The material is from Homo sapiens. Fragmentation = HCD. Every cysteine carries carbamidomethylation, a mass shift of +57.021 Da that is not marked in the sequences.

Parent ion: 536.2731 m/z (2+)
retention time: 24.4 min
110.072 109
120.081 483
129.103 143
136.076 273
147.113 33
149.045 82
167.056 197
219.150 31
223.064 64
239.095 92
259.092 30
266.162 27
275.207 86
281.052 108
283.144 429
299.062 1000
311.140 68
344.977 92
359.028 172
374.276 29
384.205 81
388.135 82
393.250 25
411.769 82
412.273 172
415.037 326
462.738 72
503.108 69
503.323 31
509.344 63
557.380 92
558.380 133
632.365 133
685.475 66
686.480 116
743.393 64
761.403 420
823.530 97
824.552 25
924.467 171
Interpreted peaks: imm F = 120.08; a2 = 283.14; y6 = 761.40; imm Y = 136.08; y7 = 924.47; y1-H2O = 129.10; y5 = 632.37; y2 = 275.21; int. EEE = 388.14; y7++ = 462.74; b2 = 311.14; y6-H2O = 743.39; y1 = 147.11; y4 = 503.32; y3 = 374.28
Proposed sequence: FYEEEVKK
Posterior probability: 99%
Chemical formula: C50H74N10O16
Explained intensity: 43%